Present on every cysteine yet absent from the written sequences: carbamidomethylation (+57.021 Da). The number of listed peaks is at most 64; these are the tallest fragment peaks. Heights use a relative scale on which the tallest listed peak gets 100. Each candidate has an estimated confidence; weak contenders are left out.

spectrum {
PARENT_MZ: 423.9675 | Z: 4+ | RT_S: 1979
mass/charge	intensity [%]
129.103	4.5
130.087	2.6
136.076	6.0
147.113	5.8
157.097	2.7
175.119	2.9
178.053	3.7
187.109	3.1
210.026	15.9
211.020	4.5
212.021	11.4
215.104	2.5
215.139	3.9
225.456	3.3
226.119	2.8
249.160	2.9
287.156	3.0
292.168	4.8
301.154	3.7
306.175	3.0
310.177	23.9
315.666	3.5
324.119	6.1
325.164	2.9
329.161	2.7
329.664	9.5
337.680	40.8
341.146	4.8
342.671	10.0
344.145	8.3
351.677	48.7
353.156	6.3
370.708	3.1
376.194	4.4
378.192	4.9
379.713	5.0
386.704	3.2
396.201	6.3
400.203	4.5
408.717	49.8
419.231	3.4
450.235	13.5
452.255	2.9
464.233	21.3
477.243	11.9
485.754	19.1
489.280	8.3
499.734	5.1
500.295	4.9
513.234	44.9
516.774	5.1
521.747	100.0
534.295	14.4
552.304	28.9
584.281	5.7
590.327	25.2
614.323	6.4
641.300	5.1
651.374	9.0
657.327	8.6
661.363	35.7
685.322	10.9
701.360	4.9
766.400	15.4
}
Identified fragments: 129.10: y1-18 | 130.09: y1-17 | 136.08: immonium Y | 147.11: y1 | 187.11: int. DV-28 | 215.10: int. DV | 226.12: int. PQ | 292.17: y2-18 | 301.15: b5(2+) | 310.18: y2 | 341.15: int. PQD | 342.67: b6-18(2+) | 344.15: int. DVE | 351.68: b6(2+) | 400.20: b7(2+) | 464.23: b8(2+) | 513.23: b9-17(2+) | 521.75: b9(2+) | 534.30: y4-18 | 552.30: y4 | 651.37: y5 | 685.32: b6-17 | 766.40: y6
Possible sequences:
1. RRGACTPQDVEIYK	very strong, 99%
Modifications: only the fixed ones; Elemental formula: C71H117N23O23S; Theoretical neutral mass: 1691.8413 Da; Precursor mass error: -0.3 ppm; Matched intensity: 51%; Cleavages seen: 8 of 13; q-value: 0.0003; Organism: Chlamydomonas reinhardtii; Order taken from the database: R1-C5, E11-I12

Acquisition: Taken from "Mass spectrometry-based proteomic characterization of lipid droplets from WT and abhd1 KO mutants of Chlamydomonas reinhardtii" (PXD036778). Organism: Chlamydomonas reinhardtii. Sample details: material: isolated lipid droplets; treatment: nitrogen starvation; genotype: wild type. Proteins were cut into peptides with trypsin. Mass spectrometer used: Q Exactive HF.